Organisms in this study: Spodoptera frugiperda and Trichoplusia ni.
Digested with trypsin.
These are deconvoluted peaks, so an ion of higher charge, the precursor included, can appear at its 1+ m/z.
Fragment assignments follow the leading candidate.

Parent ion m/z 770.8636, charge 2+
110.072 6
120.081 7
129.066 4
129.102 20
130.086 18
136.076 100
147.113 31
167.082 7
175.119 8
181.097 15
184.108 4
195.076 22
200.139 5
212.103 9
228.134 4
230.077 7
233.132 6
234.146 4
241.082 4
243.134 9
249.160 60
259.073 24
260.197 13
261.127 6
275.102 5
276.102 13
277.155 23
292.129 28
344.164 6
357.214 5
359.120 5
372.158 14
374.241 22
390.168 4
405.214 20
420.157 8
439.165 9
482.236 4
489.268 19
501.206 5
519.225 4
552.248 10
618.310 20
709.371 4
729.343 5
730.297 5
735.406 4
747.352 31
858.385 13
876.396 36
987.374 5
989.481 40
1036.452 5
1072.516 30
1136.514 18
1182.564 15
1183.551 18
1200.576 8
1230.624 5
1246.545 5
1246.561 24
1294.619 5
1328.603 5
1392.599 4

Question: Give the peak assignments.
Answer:
ion	m/z
y1-H2O	129.102
y1-NH3	130.086
imm(Y)	136.076
y1	147.113
int(NI-CO)	200.139
int(NI)	228.134
int(DN)	230.077
int(M[Oxidation]L-CO)	233.132
int(LE)	243.134
a2	249.160
y2	260.197
int(M[Oxidation]L)	261.127
int(QM[Oxidation])	276.102
b2	277.155
int(YQ)	292.129
y3-NH3	357.214
int(EDN)	359.120
int(M[Oxidation]LE-H2O)	372.158
y3	374.241
int(M[Oxidation]LE)	390.168
b3	405.214
int(YQM[Oxidation])	439.165
y4	489.268
b4	552.248
y5	618.310
y6-H2O	729.343
y6	747.352
y7-H2O	858.385
y7	876.396
y8	989.481
y9-CH4SO	1072.516
y9	1136.514
y10-CH4SO	1200.576
y10-H2O	1246.561

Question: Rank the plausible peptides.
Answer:
1) IYQM[Oxidation]LEEEDNIK (prob. 99%)

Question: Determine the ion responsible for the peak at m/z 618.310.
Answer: The peak at m/z 618.310 is y5: the last 5 residues (EDNIK), charge 1+.

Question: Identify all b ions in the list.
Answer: b2, b3 and b4.

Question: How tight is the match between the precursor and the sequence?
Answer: Referenced to the computed m/z of 770.8636, the error is 0.0 ppm.

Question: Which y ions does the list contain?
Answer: y1, y2, y3, y4, y5, y6, y7, y8 and y9.